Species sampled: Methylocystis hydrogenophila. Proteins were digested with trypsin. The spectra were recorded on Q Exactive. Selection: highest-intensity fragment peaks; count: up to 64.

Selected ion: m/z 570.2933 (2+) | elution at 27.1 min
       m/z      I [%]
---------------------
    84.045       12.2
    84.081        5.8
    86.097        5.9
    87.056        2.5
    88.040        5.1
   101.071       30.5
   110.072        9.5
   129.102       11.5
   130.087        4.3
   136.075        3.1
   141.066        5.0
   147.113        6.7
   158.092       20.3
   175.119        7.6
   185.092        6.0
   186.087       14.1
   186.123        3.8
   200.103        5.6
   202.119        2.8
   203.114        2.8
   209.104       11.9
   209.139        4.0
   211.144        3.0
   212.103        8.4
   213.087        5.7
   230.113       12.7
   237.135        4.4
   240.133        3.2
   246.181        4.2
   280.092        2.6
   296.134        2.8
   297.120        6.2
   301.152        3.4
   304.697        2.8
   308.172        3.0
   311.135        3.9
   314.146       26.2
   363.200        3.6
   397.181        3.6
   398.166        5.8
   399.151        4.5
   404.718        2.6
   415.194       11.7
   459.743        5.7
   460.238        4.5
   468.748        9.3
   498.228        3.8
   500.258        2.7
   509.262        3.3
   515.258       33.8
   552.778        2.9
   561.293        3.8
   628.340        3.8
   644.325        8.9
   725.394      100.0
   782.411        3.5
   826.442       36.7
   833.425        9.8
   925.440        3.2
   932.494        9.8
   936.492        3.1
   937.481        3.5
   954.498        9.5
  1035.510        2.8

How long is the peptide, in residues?
Peptide length = 11 residues.

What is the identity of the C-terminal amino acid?
R = arginine.

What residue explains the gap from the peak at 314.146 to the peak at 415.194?
Peak-to-peak difference 101.048; matches threonine (T), residue mass 101.048.

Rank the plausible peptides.
NAQTPLPGGER (confidence 99%)

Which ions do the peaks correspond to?
  84.045 immonium E-H2O
  86.097 immonium L/I
  87.056 a1
  101.071 immonium Q
  158.092 a2
  175.119 y1
  186.087 b2
  200.103 internal AQ
  202.119 internal QT-CO
  211.144 internal PL
  212.103 internal PGG
  230.113 internal QT
  296.134 b3-H2O
  297.120 b3-NH3
  301.152 internal AQT
  314.146 b3
  363.200 y7²⁺
  397.181 b4-H2O
  398.166 b4-NH3
  404.718 y8-H2O²⁺
  415.194 b4
  468.748 y9-H2O²⁺
  498.228 y5-NH3
  515.258 y5
  561.293 precursor-H2O²⁺
  628.340 y6
  725.394 y7
  826.442 y8
  936.492 y9-H2O
  937.481 y9-NH3
  954.498 y9

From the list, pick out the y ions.
y1, y5, y6, y7, y8 and y9.

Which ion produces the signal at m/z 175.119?
Assignment for m/z 175.119: y1, i.e. the last residue (R), charge 1+.

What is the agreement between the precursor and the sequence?
Against the calculated m/z of 570.2938, the error is -0.9 ppm.

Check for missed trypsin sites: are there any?
None.